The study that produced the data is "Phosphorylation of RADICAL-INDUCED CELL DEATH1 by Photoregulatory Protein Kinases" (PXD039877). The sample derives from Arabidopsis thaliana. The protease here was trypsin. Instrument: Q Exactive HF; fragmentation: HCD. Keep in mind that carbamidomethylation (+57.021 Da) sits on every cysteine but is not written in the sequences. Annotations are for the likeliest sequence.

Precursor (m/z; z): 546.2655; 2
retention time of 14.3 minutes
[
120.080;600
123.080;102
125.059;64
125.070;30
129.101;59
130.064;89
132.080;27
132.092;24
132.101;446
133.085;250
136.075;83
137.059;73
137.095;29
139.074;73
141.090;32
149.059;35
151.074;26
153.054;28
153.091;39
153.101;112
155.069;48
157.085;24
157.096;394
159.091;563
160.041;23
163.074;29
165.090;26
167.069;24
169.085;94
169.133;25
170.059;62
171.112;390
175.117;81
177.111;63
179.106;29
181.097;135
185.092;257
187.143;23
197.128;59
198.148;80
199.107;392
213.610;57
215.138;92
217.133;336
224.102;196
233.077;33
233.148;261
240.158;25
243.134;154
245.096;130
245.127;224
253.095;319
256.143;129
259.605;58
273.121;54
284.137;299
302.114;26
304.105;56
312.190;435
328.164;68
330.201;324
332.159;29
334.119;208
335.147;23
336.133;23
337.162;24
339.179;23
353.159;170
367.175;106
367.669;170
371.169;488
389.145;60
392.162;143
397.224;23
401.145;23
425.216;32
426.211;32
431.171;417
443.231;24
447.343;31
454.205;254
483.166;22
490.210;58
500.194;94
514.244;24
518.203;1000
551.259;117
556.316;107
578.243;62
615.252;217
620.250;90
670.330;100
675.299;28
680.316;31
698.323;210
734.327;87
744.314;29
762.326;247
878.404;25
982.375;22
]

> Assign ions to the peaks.
132.101,y1
233.148,y2
330.201,y3
185.092,b2
371.169,b3
518.203,b4
615.252,b5
762.326,b6
215.138,y2-H2O
312.190,y3-H2O
556.316,y5-H2O
353.159,b3-H2O
454.205,b4-CH4SO
500.194,b4-H2O
551.259,b5-CH4SO
698.323,b6-CH4SO
744.314,b6-H2O
157.096,a2
490.210,a4
734.327,a6
171.112,PT-CO internal
181.097,PT-H2O internal
199.107,PT internal
217.133,PF-CO internal
245.096,M[+15.9949]P internal
245.127,PF internal
256.143,PW-CO internal
284.137,PW internal
334.119,WM[+15.9949] internal
392.162,M[+15.9949]PF internal
431.171,PWM[+15.9949] internal
578.243,WM[+15.9949]PF internal
120.080,immonium F
159.091,immonium W

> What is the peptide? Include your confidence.
SPWM[+15.9949]PFPTL
Conf.: 0.99